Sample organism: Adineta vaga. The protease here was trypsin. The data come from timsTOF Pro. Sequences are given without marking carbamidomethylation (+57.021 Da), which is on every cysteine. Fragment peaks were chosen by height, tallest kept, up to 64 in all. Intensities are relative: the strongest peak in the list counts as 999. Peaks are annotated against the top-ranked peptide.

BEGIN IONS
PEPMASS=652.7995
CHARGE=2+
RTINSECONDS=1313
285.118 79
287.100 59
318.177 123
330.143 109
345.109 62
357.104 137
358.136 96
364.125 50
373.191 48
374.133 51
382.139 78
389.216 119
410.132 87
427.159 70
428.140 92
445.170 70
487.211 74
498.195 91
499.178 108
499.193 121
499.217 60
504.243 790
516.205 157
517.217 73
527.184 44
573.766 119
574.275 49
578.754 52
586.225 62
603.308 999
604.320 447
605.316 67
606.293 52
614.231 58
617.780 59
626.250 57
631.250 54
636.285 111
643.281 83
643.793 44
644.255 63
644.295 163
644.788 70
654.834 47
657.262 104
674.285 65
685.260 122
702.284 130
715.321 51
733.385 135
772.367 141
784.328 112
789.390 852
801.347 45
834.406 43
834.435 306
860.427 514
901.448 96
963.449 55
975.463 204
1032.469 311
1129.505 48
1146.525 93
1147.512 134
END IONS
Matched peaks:
318.18	y3
389.22	y4
504.24	y5
603.31	y6
789.39	y7
860.43	y8
975.46	y9
1032.47	y10
1146.53	y11
573.77	y11^2
330.14	b4
445.17	b5
516.21	b6
702.28	b7
801.35	b8
487.21	y5-NH3
772.37	y7-NH3
1129.51	y11-NH3
427.16	b5-H2O
428.14	b5-NH3
498.20	b6-H2O
499.18	b6-NH3
685.26	b7-NH3
784.33	b8-NH3
674.29	a7
643.79	p-H2O^2
644.30	p-NH3^2
287.10	NGD internal
358.14	NGDA internal
374.13	SNGD internal
Rank 1: ASNGDAWVDANGK [near certain, 99%]
Monoisotopic mass: 1303.5793 Da
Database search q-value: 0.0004